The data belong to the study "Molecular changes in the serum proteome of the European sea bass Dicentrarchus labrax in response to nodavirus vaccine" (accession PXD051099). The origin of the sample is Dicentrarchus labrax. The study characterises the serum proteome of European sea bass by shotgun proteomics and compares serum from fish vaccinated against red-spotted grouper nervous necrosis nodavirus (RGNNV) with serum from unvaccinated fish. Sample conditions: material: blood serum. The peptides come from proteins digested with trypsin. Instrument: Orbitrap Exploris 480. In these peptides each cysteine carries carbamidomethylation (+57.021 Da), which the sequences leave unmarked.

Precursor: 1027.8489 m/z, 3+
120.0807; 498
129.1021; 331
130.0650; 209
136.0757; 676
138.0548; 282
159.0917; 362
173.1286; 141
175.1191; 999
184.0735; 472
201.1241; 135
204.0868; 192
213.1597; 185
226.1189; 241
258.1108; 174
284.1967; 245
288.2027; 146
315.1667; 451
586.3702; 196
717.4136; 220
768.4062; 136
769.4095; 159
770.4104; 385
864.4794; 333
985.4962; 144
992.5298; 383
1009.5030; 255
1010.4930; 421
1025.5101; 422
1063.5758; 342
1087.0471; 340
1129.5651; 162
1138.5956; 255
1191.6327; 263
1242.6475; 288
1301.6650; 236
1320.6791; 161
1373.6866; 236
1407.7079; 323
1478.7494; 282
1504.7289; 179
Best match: LRTLEDQWSIMMVASEQAQFMANLIR
Confidence in the match: 99%
Chemical formula: C134H217N37O40S3 | Matched intensity: 53% | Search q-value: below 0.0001 | Organism: Dicentrarchus labrax
Peak identities: 175.1191: y1 | 288.2027: y2 | 586.3702: y5 | 717.4136: y6 | 864.4794: y7 | 992.5298: y8 | 1063.5758: y9 | 1191.6327: y10 | 1320.6791: y11 | 1407.7079: y12 | 1478.7494: y13 | 1129.5651: b9 | 1242.6475: b10 | 1373.6866: b11 | 1504.7289: b12 | 1025.5101: b8-NH3 | 173.1286: int(SI-CO) | 201.1241: int(SI) | 258.1108: int(EQ) | 120.0807: immonium F | 159.0917: immonium W